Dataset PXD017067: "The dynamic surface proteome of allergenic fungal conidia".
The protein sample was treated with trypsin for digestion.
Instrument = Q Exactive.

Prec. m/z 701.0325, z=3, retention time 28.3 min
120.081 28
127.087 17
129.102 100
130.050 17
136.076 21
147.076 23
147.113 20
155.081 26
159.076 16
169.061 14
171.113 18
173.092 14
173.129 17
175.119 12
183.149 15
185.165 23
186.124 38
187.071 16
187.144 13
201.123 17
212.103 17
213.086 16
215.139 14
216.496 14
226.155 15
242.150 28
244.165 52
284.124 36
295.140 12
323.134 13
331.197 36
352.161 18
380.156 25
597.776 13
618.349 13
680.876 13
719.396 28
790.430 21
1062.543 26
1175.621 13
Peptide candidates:
1) EGGPGETIGKLGNTATSTVSPK (0.90)
Modified residues: none | Chemical formula: C88H149N25O34 | Error: +2.8 ppm | Explained intensity: 53% | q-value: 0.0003 | Source protein: Uncharacterized protein (AA0117_g7919, A0A177DZA1) | Precursor neutral mass: 2100.076 Da | Residues the ladder does not order: E1-G2, G3-I8, G9-K10, G12-T14, S17-V19
Peak identities:
129.102 → y1-H2O+
244.165 → y2+
331.197 → y3+
284.124 → PGE internal
719.396 → y7+
1062.543 → y11+
380.156 → b5-H2O+
790.430 → y8+
147.113 → y1+
212.103 → GGP internal
159.076 → a2+
187.071 → b2+
226.155 → y2-H2O+
169.061 → b2-H2O+
1175.621 → y12+
618.349 → y6+
680.876 → y14++
323.134 → b4-H2O+